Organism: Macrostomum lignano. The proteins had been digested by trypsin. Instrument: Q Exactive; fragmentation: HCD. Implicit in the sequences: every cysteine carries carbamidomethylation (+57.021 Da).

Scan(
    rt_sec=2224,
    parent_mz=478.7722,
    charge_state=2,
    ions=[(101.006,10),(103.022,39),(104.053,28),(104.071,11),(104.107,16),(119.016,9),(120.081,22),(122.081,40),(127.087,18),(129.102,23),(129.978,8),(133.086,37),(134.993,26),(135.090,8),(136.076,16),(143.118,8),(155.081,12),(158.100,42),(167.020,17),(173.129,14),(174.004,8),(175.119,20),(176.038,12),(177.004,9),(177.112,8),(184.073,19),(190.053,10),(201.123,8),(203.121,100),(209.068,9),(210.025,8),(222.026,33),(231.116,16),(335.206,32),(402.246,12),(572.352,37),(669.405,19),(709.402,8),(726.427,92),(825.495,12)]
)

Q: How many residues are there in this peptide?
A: 9 residues in total.

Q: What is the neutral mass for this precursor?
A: The calculation (m/z − 1.00728) × 2 returns 955.530 Da.

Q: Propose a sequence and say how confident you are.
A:
1) MVGPGLNLR, high

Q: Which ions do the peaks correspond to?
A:
immonium M: 104.053
int. GP-CO: 127.087
int. GP: 155.081
y1: 175.119
a2: 203.121
b2: 231.116
y6++: 335.206
y3: 402.246
y5: 572.352
y6: 669.405
y7-NH3: 709.402
y7: 726.427
y8: 825.495

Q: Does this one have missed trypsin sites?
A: None present.

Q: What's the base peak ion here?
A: The ion a2 accounts for m/z 203.121: the first 2 residues (MV), charge 1+, minus CO.

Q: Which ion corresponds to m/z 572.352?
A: Ion y5 is the peak at m/z 572.352: the last 5 residues (GLNLR), charge 1+.

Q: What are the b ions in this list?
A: b2.